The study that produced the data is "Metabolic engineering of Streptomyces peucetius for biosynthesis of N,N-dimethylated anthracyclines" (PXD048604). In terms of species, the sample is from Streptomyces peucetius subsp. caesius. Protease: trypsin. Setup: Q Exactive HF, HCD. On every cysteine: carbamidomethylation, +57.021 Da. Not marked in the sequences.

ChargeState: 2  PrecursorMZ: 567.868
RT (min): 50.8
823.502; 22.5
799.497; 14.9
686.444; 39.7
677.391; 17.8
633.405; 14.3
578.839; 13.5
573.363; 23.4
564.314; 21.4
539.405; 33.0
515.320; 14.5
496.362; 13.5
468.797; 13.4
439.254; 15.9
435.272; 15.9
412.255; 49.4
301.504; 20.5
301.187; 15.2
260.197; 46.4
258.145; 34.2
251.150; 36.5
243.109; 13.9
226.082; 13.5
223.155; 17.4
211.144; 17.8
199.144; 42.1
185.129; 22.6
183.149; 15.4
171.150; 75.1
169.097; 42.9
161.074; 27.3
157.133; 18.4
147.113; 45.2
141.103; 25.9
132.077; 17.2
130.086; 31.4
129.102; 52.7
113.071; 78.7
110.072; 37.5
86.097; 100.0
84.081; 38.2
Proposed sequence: VVLHLALELK 99%
Monoisotopic mass: 1133.7172 Da; Explained intensity: 61%; Bonds covered: 7 of 9; Source protein: Probable acetyl-CoA acetyltransferase (OGH68_25190, A0ABY6IBR1); Protein positions: 363-372; Protein's organism: Streptomyces peucetius; Measured neutral mass: 1133.721 Da; Residues whose order the peaks leave open: L7-E8
Ions assigned:
84.081 immonium K-17
86.097 immonium L/I
110.072 immonium H
129.102 y1-18
130.086 y1-17
147.113 y1
157.133 internal-LA-28
171.150 a2
185.129 internal-LA
199.144 b2
223.155 internal-LH-28
251.150 internal-LH
260.197 y2
412.255 y7^2
435.272 internal-LHLA
468.797 y8^2
573.363 y5
633.405 b6
686.444 y6
823.502 y7